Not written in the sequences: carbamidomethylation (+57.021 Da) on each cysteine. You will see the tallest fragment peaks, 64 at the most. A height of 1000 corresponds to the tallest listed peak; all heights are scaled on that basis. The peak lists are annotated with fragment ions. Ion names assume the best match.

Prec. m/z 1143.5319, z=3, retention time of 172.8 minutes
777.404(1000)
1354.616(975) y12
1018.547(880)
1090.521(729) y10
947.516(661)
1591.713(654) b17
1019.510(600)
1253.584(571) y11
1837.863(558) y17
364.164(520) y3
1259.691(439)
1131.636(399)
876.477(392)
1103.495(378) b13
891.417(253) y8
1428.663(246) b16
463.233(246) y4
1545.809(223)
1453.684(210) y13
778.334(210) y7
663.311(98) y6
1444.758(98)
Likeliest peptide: GVANAPSSSSSSAPEVYPESAVTYAQLDAEVGCK
Probability correct: 90%
Elemental formula: C145H226N38O56S
Matched intensity: 55%
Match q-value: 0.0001
Protein: Uncharacterized protein (PP_2294, Q88KJ6)
Residues: 22-55
Observed mass: 3427.574 Da
Stretches of unproven order: G1-A13, P14-V16, P18-A21, A25-Q26, A29-E30, G32-K34

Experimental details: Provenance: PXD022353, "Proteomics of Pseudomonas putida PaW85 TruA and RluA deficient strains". Organism(s): Pseudomonas putida KT2440. Sample details: strain: PaW85 (KT2440 isogenic); material: whole cells; genotype: truA deletion; medium: M9 glucose + casamino acids; time: mid-log phase. Enzyme used for proteolysis: trypsin. Mass spectrometer: LTQ Orbitrap XL.